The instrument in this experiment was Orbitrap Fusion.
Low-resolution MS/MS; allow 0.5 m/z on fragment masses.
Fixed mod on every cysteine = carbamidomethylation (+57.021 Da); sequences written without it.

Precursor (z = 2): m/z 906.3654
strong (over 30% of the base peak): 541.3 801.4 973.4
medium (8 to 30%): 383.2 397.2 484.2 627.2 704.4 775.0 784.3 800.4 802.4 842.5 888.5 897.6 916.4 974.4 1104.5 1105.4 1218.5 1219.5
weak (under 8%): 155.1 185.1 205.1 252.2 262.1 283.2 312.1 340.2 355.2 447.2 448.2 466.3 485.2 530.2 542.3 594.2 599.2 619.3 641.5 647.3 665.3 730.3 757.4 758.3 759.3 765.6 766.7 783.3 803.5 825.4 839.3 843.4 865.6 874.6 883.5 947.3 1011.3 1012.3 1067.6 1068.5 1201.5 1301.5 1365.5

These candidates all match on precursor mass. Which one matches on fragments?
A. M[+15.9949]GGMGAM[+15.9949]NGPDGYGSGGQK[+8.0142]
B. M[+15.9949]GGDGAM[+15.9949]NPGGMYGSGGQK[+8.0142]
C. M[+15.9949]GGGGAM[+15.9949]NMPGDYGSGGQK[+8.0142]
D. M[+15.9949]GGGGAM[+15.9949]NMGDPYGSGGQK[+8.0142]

Choose D, M[+15.9949]GGGGAM[+15.9949]NMGDPYGSGGQK[+8.0142].

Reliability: 0.99
Assigned peaks: 155.1 = y1, 205.1 = b2, 262.1 = b3, 283.2 = y2, 340.2 = y3, 397.2 = y4, 447.2 = b6, 466.3 = y5-H2O, 484.2 = y5, 541.3 = y6, 542.3 = y6 isotope, 594.2 = b7, 704.4 = y7, 783.3 = y8-H2O, 784.3 = y8-NH3, 801.4 = y8, 802.4 = y8 isotope, 839.3 = b9, 897.6 = p-H2O++, 916.4 = y9, 973.4 = y10, 974.4 = y10 isotope, 1011.3 = b11, 1012.3 = b11 isotope, 1104.5 = y11, 1105.4 = y11 isotope, 1201.5 = y12-NH3, 1218.5 = y12, 1219.5 = y12 isotope, 1365.5 = y13